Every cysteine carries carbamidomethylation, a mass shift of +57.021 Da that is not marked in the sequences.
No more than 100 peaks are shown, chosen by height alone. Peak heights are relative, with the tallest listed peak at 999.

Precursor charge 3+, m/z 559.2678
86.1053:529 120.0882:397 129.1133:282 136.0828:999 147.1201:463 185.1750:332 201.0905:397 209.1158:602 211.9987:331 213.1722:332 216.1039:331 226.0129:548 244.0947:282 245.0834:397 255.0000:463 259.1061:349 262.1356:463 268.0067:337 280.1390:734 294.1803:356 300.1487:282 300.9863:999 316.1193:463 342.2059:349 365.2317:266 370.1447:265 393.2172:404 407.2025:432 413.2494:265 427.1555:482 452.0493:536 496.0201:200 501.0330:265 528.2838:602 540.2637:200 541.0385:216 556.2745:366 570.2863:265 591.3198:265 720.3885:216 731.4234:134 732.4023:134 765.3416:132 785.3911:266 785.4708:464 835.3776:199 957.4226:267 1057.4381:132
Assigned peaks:
280.1390 b3
528.2838 a5
262.1356 b3-18
393.2172 b4
556.2745 b5
294.1803 y2
957.4226 y8
365.2317 a4
785.3911 y6
570.2863 y4
765.3416 b13^2+
Proposed sequence: HAALYYGDSQFEFK
Match probability: 99%
Modifications: none; Explained intensity: 23%; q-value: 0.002; Source protein: Urease accessory protein UreE (ureE, Q9S0Q3); Protein positions: 102-115; Residues the ladder does not order: H1-A3, G7-D8, S9-Q10, F11-E12

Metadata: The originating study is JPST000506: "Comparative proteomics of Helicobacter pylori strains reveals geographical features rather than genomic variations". Experimental condition: organism: Helicobacter pylori. Digestion of the proteins employed trypsin.